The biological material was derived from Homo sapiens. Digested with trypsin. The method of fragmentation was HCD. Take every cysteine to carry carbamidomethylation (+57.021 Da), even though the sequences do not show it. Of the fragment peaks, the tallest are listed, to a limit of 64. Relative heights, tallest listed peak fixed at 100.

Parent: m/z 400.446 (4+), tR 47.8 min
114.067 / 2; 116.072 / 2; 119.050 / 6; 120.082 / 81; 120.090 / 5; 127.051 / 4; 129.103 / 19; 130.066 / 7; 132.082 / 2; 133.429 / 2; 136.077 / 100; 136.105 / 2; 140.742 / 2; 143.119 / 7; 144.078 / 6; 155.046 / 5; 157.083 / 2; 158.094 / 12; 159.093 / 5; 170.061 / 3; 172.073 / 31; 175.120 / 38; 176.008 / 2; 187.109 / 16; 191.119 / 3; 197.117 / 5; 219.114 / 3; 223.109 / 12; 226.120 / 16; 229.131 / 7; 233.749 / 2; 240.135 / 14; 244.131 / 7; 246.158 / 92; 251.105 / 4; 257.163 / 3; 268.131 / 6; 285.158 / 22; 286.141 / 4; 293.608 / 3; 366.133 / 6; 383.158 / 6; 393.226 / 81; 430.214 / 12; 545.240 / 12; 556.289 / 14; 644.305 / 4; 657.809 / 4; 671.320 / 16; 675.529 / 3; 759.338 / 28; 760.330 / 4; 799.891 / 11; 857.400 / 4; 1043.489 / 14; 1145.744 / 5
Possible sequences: {"NGIDVDKWDYFAR": "99%"}
Calculated mass: 1597.7525 Da
Share of listed intensity explained: 76%
Cleavages seen: 8 of 12
Source protein: Deoxynucleoside triphosphate triphosphohydrolase SAMHD1 (SAMHD1, Q9Y3Z3)
Position in protein: 306-318
Neutral mass: 1597.755 Da
Order not shown by the fragments: N1-G2, D4-K7
Fragment matches:
120.082,immonium F
136.077,immonium Y
144.078,a2
155.046,b2-NH3
158.094,y1-NH3
159.093,immonium W
172.073,b2
175.120,y1
191.119,FA-CO internal
197.117,y3++
219.114,FA internal
229.131,y2-NH3
244.131,DK internal
246.158,y2
257.163,a3
268.131,b3-NH3
285.158,b3
286.141,GID internal
383.158,b4-NH3
393.226,y3
430.214,DKW internal
545.240,DKWD internal
556.289,y4
657.809,y10++
671.320,y5
799.891,parent++
857.400,y6
1043.489,b9